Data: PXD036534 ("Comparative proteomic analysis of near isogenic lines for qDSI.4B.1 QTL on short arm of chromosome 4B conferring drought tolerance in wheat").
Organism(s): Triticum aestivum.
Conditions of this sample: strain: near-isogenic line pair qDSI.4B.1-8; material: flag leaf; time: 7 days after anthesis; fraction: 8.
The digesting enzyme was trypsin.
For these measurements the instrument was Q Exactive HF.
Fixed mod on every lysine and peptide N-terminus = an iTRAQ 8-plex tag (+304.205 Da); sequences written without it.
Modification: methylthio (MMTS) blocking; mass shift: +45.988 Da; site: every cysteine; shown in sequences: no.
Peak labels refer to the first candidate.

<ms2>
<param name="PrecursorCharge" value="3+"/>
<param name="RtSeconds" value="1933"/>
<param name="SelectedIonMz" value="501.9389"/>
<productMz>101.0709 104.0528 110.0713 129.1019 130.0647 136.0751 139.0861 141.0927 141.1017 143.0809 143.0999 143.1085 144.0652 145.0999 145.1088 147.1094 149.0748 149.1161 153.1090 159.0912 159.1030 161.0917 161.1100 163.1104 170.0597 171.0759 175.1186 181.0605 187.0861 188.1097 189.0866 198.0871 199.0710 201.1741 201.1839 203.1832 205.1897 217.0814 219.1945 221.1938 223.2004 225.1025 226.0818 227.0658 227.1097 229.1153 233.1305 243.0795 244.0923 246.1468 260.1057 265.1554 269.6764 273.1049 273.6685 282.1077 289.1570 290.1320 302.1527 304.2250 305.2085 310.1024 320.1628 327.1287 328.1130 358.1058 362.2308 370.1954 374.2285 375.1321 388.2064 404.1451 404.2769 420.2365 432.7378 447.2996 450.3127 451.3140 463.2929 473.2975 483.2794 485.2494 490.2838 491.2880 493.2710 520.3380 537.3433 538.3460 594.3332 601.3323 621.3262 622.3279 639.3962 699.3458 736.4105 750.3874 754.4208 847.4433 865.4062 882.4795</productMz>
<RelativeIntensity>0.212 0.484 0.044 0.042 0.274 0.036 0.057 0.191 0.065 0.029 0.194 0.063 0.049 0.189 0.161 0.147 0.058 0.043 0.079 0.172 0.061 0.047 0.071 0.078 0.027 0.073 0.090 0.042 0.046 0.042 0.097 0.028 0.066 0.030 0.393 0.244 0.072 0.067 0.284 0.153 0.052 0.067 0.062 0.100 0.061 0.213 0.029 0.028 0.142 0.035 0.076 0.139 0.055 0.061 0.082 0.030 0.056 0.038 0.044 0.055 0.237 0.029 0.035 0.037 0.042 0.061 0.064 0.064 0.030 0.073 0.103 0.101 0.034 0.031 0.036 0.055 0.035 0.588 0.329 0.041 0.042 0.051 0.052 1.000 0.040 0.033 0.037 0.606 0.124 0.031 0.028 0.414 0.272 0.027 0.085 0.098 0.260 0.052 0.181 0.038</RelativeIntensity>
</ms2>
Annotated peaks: 451.3140 is y1, 538.3460 is y2, 269.6764 is y2^2, 639.3962 is y3, 754.4208 is y4, 882.4795 is y5, 491.2880 is b1, 622.3279 is b2, 750.3874 is b3, 865.4062 is b4, 520.3380 is y2-H2O, 736.4105 is y4-H2O, 432.7378 is y5-H2O^2, 463.2929 is a1, 594.3332 is a2, 161.0917 is internal TS-CO, 171.0759 is internal TS-H2O, 189.0866 is internal TS, 199.0710 is internal DT-H2O, 217.0814 is internal DT, 244.0923 is internal QD, 260.1057 is internal MQ, 375.1321 is internal MQD, 101.0709 is immonium Q, 104.0528 is immonium M, 159.0912 is immonium W, 305.2085 is intact tag
Putative peptide: WMQDTSK
How sure: 0.99
Calculated mass: 1502.8013 Da
Precursor mass error: -4.3 ppm
Bonds covered: 6 of 6
Precursor neutral mass: 1502.795 Da